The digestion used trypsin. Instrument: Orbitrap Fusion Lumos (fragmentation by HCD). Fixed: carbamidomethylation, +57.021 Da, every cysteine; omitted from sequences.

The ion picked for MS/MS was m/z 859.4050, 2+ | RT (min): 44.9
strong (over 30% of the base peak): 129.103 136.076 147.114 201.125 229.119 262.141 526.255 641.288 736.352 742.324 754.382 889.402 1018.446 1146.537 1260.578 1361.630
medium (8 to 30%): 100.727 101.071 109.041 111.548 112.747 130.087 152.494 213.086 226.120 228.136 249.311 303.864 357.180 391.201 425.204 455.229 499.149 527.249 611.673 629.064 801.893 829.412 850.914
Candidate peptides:
  DLQTNKEFTDTYDK (confidence 0.99)
Molecular formula: C74H112N18O29 | Intensity explained: 69% | Cleavages seen: 13 of 13 | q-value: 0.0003
Ions assigned:
101.071,imm(Q)
129.103,y1-H2O+
130.087,y1-NH3+
136.076,imm(Y)
147.114,y1+
201.125,a2+
229.119,b2+
262.141,y2+
357.180,b3+
425.204,y3+
526.255,y4+
641.288,y5+
736.352,y12-H2O++
742.324,y6+
801.893,y13++
829.412,b7+
889.402,y7+
1018.446,y8+
1146.537,y9+
1260.578,y10+
1361.630,y11+